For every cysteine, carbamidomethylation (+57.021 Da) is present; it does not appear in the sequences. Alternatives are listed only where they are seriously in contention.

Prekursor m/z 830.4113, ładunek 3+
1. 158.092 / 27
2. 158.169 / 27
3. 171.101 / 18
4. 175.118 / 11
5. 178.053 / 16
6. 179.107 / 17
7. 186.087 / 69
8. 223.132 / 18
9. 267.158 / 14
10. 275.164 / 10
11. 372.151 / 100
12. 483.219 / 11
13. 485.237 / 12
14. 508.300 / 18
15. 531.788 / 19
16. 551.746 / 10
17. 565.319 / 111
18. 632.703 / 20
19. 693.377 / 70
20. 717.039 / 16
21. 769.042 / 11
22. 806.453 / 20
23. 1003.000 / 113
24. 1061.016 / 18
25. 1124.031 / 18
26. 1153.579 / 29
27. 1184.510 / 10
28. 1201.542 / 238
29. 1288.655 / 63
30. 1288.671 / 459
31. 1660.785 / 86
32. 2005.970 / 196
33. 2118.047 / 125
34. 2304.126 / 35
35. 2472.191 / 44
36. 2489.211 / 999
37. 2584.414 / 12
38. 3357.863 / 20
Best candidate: NAGEIGEMKDGVPEGAQLQGPVHR (confidence 0.90)
Elemental formula: C104H169N33O36S | Precursor mass error: -0.3 ppm | Intensity explained: 79% | Bonds covered: 11 of 23 | Organism: Homo sapiens
Labelled peaks: precursor at 2489.211, y12 at 1288.671, b12 at 1201.542, y20 at 2118.047, y19(2+) at 1003.000, y5 at 565.319, b4 at 372.151, y6 at 693.377, b2 at 186.087, y22 at 2304.126, a2 at 158.092, y7 at 806.453, y10(2+) at 531.788, y4 at 508.300, b5 at 485.237, PEGAQ internal at 483.219, y1 at 175.118, b11(2+) at 551.746, b12-NH3 at 1184.510

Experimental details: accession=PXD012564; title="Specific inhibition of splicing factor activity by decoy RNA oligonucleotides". The sample was prepared from Homo sapiens. Experimental condition: strain: HEK293; material: nuclear extract; extract: biotinylated RNA oligonucleotide pull-down. Proteins were digested with trypsin. Instrument used: Q Exactive. Where isotope peaks gave a fragment's charge, it was converted to its singly charged m/z.